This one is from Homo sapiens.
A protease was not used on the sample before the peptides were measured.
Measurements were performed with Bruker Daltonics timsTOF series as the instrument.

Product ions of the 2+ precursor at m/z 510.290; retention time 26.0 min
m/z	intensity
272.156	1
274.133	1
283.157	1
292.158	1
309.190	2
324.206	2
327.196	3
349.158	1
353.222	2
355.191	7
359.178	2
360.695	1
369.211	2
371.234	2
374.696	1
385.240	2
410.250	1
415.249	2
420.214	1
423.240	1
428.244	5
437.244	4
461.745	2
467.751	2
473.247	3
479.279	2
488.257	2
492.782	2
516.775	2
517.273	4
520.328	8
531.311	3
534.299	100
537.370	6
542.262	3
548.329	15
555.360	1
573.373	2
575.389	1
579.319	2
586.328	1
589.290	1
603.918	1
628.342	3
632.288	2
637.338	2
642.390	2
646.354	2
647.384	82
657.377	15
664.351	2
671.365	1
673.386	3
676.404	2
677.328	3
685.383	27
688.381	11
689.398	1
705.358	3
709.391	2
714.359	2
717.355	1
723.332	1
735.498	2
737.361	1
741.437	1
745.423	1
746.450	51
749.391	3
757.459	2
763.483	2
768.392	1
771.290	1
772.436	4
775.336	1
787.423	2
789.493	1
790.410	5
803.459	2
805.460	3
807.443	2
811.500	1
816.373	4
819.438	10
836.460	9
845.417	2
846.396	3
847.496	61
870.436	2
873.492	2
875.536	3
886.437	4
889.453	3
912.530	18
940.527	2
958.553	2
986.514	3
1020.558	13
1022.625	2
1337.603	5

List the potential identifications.
ATTVIPRVY
Certainty: confident, 99%

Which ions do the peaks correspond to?
b3	274.133
PRV internal	353.222
b4-H2O	355.191
y7-H2O(2+)	415.249
y3-NH3	420.214
y3	437.244
y4-NH3	517.273
y4	534.299
y5	647.384
y6	746.450
y7	847.496